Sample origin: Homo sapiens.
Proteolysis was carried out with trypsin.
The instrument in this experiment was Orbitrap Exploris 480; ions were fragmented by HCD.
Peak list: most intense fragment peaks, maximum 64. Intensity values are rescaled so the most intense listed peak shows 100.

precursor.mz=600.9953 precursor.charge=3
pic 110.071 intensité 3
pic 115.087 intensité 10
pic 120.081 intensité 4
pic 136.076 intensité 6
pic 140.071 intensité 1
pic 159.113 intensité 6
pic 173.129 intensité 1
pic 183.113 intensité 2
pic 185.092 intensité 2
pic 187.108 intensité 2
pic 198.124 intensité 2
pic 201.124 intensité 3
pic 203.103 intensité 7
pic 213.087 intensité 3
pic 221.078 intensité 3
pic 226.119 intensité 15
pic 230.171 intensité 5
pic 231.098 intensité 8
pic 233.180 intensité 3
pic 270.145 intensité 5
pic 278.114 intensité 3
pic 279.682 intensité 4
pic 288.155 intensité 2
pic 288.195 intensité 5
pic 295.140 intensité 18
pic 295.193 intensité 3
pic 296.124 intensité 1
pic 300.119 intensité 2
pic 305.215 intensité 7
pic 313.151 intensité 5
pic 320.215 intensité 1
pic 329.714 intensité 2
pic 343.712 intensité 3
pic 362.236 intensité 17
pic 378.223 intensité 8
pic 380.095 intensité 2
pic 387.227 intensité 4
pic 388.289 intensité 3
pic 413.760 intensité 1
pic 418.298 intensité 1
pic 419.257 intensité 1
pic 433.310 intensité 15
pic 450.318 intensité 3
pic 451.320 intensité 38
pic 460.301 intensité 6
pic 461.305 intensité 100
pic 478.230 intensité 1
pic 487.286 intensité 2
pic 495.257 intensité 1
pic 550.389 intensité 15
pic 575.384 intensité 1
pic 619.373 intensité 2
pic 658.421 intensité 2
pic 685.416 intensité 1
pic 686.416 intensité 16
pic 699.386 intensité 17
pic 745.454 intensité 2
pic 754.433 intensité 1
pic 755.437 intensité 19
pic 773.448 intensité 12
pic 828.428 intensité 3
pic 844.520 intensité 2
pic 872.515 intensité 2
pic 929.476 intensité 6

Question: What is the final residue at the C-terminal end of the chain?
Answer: K = lysine.

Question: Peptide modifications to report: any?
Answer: Yes. Modification(s): a TMTpro tag on the N-terminus, methylthio (MMTS) blocking on C9 and a TMTpro tag on K11.

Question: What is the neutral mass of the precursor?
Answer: Mass (neutral) 1799.964 Da, computed as (m/z − 1.00728) × 3.

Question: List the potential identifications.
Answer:
  [+304.2071]-GVPQSVTEC[+45.9877]VK[+304.2071] (0.99)

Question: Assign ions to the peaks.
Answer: internal SV-CO (159.113) | internal VT-CO (173.129) | internal VT-H2O (183.113) | internal SV (187.108) | internal PQ-CO (198.124) | internal VT (201.124) | internal TE-CO (203.103) | internal TE-H2O (213.087) | internal PQ (226.119) | internal TE (231.098) | internal SVT-H2O (270.145) | internal SVT (288.155) | internal PQS-H2O (295.140) | intact tag (305.215) | internal PQS (313.151) | b1 (362.236) | internal TEC[+45.9877] (380.095) | a2 (433.310) | y1 (451.320) | b2 (461.305) | y2 (550.389) | a4 (658.421) | b4 (686.416) | y3 (699.386) | a5 (745.454) | b5-H2O (755.437) | b5 (773.448) | y4 (828.428) | a6 (844.520) | b6 (872.515) | y5 (929.476)

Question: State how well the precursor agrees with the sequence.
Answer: The theoretical value, m/z 600.9996, yields a relative error of -7.2 ppm.